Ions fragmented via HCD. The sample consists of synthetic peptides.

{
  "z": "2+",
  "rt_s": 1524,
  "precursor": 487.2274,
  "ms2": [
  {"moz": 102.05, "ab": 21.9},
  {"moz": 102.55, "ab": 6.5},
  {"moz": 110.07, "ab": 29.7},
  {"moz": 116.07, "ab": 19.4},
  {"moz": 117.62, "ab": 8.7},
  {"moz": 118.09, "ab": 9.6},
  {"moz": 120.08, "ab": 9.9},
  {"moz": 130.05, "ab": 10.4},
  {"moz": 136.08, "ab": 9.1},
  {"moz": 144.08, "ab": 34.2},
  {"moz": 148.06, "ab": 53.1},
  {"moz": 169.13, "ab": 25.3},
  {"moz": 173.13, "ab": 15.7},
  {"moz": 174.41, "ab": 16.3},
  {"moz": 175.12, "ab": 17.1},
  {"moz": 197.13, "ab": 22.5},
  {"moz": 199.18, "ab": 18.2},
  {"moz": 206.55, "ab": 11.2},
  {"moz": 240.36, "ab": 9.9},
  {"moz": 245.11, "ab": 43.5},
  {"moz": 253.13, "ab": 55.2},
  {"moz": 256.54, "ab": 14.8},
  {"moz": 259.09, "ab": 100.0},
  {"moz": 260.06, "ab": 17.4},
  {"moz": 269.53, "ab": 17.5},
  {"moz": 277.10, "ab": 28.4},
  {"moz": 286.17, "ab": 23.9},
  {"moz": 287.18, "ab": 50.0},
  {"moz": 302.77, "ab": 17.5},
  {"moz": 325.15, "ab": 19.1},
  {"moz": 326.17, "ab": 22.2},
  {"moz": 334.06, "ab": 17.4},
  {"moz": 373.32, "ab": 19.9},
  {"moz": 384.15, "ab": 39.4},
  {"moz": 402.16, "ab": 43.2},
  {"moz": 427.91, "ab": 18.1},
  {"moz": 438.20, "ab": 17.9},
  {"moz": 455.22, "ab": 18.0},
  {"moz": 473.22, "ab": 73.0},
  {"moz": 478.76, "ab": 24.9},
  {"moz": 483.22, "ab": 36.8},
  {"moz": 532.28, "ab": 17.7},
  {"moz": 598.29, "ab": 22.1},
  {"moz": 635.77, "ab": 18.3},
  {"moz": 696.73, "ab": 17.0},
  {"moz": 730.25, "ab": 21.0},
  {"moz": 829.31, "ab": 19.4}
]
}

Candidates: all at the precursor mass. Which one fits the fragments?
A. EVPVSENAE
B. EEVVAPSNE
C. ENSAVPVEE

Candidate C: ENSAVPVEE. Matched fragment ions of the b and y series: 2 for A, 2 for B and 5 for C.

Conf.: firm
Peak assignments: a1+ 102.05; y1-H2O+ 130.05; y1+ 148.06; y2-H2O+ 259.09; y2+ 277.10; int(PVE) 326.17; b4-H2O+ 384.15; b4+ 402.16; y4-H2O+ 455.22; y4+ 473.22; b5-H2O+ 483.22; b6+ 598.29